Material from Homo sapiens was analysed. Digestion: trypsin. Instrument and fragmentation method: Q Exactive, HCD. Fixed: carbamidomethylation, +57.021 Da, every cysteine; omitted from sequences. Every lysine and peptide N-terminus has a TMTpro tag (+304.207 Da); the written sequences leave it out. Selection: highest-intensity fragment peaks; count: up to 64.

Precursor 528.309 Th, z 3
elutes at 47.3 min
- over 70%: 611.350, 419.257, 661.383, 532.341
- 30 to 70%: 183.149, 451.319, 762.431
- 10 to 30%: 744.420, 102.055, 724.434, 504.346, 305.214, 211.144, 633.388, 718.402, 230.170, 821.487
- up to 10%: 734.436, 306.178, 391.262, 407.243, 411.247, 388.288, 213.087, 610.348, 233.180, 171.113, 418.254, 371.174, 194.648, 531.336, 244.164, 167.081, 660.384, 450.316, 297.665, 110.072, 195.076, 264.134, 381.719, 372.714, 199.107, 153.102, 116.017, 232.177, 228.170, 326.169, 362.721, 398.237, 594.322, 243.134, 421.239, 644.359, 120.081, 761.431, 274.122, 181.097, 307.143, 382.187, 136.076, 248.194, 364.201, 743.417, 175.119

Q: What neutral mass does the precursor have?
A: Subtract 1.00728 from the m/z and multiply the result by 3: 1581.905 Da.

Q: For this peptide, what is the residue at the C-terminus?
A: Lysine (K)

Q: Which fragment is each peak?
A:
ion	m/z
imm E	102.055
internal TP-CO	171.113
internal TP-H2O	181.097
internal PL-CO	183.149
internal TP	199.107
internal PL	211.144
internal LE	243.134
internal LC	274.122
y2-NH3++	297.665
intact tag	305.214
y2++	306.178
y3++	362.721
internal PLC	371.174
a1	391.262
y4++	411.247
b1	419.257
y1	451.319
a2	504.346
b2	532.341
y2-NH3	594.322
y2	611.350
a3	633.388
b3-NH3	644.359
b3	661.383
y3	724.434
a4	734.436
b4-H2O	744.420
b4	762.431
y4	821.487

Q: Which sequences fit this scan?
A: NLETPLCK
Confidence: high

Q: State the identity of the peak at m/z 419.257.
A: The ion observed at m/z 419.257 is b1. It represents the first residue (N), charge 1+.